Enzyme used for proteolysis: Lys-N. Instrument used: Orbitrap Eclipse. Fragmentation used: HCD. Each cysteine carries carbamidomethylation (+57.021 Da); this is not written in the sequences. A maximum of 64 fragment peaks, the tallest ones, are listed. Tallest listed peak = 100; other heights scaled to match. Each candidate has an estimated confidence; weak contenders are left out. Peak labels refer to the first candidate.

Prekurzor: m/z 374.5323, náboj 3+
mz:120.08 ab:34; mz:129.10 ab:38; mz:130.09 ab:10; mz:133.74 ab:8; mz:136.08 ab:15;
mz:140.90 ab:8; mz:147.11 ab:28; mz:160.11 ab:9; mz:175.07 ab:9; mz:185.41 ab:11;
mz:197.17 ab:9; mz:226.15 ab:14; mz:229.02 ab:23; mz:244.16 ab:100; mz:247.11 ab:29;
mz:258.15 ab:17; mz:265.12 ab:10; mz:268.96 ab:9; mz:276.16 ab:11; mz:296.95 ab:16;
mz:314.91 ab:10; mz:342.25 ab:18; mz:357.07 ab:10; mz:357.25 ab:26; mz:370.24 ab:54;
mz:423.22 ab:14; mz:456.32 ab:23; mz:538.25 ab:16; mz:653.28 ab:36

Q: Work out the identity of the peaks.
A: {"y1 +K": 147.11, "y2 +E": 276.16, "y3 +F": 423.22, "y4 +D": 538.25, "y5 +D": 653.28, "b4": 370.24, "y1-H2O": 129.10, "y1-NH3": 130.09, "y2-H2O": 258.15, "b3-H2O(2+)": 120.08, "b5-H2O(2+)": 226.15, "a4": 342.25}

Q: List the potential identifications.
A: {"KAGLVDDFEK": 0.99}

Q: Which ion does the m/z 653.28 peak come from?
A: The annotation at m/z 653.28 is y5, which stands for the last 5 residues (DDFEK), charge 1+.